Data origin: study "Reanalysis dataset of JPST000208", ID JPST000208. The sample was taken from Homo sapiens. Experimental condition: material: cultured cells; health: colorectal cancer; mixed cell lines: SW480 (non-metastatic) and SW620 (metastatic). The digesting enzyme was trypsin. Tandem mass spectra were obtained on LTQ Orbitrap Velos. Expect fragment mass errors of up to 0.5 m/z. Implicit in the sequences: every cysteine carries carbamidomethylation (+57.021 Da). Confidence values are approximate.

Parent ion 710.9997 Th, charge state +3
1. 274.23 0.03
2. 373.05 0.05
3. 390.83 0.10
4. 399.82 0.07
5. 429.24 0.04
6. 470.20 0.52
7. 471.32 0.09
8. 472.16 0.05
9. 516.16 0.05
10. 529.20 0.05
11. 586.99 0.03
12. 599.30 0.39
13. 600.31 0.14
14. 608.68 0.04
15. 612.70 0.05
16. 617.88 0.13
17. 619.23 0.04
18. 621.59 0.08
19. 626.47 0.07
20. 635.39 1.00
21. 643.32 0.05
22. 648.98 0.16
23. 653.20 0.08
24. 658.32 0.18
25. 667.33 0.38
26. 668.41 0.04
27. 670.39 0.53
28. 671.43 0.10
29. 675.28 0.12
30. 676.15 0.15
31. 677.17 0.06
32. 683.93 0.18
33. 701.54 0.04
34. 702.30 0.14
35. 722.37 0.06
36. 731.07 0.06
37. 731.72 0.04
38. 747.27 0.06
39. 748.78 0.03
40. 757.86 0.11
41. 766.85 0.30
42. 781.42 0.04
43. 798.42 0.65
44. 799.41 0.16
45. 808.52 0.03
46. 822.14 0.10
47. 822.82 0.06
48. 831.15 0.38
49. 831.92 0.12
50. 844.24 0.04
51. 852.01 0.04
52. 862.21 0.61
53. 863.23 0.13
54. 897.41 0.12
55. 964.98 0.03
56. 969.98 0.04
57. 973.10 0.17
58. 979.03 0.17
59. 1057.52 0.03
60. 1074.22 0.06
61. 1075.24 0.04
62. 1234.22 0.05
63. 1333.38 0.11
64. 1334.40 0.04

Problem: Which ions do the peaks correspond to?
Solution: 274.23 is y2, 373.05 is y3, 470.20 is y4, 599.30 is y5, 670.39 is y6, 798.42 is y7, 399.82 is y7 2+, 897.41 is y8, 1057.52 is y9, 586.99 is y10 2+, 635.39 is y11 2+, 808.52 is y13 2+, 852.01 is y14 2+, 973.10 is y17 2+, 648.98 is y17 3+, 429.24 is b5, 516.16 is b6, 702.30 is b7, 862.21 is b8, 1074.22 is b10, 617.88 is b11 2+, 1333.38 is b12, 667.33 is b12 2+, 766.85 is b14 2+, 831.15 is b15 2+, 979.03 is b18 2+, 653.20 is y6-NH3, 781.42 is y7-NH3, 844.24 is b8-H2O, 608.68 is b11-H2O 2+, 658.32 is b12-H2O 2+, 722.37 is b13-H2O 2+, 757.86 is b14-H2O 2+, 969.98 is b18-H2O 2+, 471.32 is y4 13C, 600.31 is y5 13C, 671.43 is y6 13C, 799.41 is y7 13C, 863.23 is b8 13C, 1075.24 is b10 13C, 1334.40 is b12 13C

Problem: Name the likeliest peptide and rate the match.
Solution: DAGGKSWCPDCVQAEPVVR
Estimated probability: 99%

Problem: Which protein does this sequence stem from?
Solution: Thioredoxin domain-containing protein 17 (TXNDC17, Q9BRA2), residues 36 to 54.

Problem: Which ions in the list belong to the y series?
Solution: y2, y3, y4, y5, y6, y7, y8, y9, y10, y11, y13, y14 and y17.

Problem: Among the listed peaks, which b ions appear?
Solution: b5, b6, b7, b8, b10, b11, b12, b14, b15 and b18.

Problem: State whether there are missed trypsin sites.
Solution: 1; cleavage was missed after K5.